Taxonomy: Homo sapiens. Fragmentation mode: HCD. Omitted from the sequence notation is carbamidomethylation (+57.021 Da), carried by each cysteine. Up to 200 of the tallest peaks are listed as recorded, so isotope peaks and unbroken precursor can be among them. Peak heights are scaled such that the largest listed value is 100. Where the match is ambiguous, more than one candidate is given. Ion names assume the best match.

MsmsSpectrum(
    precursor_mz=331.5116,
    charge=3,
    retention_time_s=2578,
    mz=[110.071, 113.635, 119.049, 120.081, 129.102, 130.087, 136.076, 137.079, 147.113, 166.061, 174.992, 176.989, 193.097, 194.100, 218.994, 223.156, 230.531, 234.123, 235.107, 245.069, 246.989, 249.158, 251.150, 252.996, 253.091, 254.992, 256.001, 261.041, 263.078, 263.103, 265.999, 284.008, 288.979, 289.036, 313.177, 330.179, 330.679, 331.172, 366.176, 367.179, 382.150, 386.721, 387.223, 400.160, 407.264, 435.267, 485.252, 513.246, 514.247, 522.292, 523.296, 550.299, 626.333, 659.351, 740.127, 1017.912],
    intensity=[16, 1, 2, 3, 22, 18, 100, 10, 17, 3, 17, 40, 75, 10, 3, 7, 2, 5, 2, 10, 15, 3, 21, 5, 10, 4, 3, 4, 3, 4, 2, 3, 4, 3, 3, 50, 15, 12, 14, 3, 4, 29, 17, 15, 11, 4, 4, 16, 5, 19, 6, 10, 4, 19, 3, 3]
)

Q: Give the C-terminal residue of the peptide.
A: That is lysine (K).

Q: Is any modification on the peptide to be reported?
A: No reportable modification.

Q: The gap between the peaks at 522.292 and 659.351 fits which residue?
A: Gap: 137.059 | Match: histidine (H) | Residue mass: 137.059

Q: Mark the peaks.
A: y1+ 147.113, y3+ 407.264, y4+ 522.292, y5+ 659.351, y6++ 386.721, y1-H2O+ 129.102, y1-NH3+ 130.087, a2+ 193.097, internal-LH-CO 223.156, internal-DF-CO 235.107, internal-LH 251.150, internal-HD 253.091, internal-DF 263.103, internal-LHD 366.176, internal-HDF 400.160, internal-LHDF 513.246, imm. H 110.071, imm. F 120.081, imm. Y 136.076, imm. Y isotope 137.079, a2+ isotope 194.100, internal-LHD isotope 367.179, y6++ isotope 387.223, internal-LHDF isotope 514.247, y4+ isotope 523.296

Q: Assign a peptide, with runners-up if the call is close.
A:
1) GYLHDFLK 99%

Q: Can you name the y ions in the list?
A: y1, y3, y4, y5 and y6.